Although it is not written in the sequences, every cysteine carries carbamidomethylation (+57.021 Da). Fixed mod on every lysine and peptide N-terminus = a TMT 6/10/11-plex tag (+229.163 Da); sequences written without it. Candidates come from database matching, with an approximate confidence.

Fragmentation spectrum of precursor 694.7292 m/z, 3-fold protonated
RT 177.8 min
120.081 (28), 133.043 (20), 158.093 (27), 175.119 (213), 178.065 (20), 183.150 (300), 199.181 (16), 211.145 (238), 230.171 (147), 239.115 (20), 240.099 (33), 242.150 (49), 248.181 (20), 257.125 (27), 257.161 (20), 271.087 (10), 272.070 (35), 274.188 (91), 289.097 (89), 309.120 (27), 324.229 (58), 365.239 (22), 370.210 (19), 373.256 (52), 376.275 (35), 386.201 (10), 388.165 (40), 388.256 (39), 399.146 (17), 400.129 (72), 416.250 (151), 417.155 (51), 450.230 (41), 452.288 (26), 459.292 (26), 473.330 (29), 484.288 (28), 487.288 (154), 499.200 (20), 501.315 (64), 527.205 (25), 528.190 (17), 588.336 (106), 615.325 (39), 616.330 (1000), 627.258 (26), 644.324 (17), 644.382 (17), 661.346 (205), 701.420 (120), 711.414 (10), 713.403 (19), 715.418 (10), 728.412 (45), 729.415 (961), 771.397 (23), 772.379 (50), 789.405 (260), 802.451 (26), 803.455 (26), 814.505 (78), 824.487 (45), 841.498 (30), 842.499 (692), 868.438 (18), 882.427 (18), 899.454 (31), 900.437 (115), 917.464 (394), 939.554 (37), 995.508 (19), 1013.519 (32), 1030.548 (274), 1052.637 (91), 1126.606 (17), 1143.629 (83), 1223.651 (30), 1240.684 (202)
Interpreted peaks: Imm-C(cam) 133.043, y1-17 158.093, y1 175.119, internal-LP-28 183.150, internal-LP 211.145, intact tag 230.171, internal-LQ 242.150, internal-QQ 257.125, y2-17 257.161, y2 274.188, internal-QC 289.097, internal-LLP 324.229, internal-LQQ 370.210, y3 373.256, internal-CQV 388.165, a1 388.256, b1 416.250, internal-QQC 417.155, internal-PLLQ 452.288, a2 459.292, y4-17 484.288, b2 487.288, y4 501.315, a3 588.336, b3 616.330, y5-17 644.324, y5 661.346, a4 701.420, b4 729.415, y6-17 772.379, y6 789.405, a5 814.505, b5-18 824.487, b5 842.499, y7-17 900.437, y7 917.464, b6 939.554, y8-17 1013.519, y8 1030.548, b7 1052.637, y9-17 1126.606, y9 1143.629, y10-17 1223.651, y10 1240.684
Possible identities:
1) WAELLPLLQQCQVVR | 0.99
Chemical formula: C92[13C]4H157N24[15N]O24S; Theoretical neutral mass: 2081.1659 Da; Error: -0.0 ppm; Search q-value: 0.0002; Observed mass: 2081.166 Da

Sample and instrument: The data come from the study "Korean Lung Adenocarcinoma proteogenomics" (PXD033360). Origin (species): Homo sapiens. Experimental condition: material: lung tissue; clinical group: never-smoker lung adenocarcinoma without EGFR or ALK alteration; extract: tryptic peptides, high-pH reversed-phase fraction, global proteome; fraction: 1. Digest: trypsin. How were the spectra acquired? On Q Exactive, using HCD.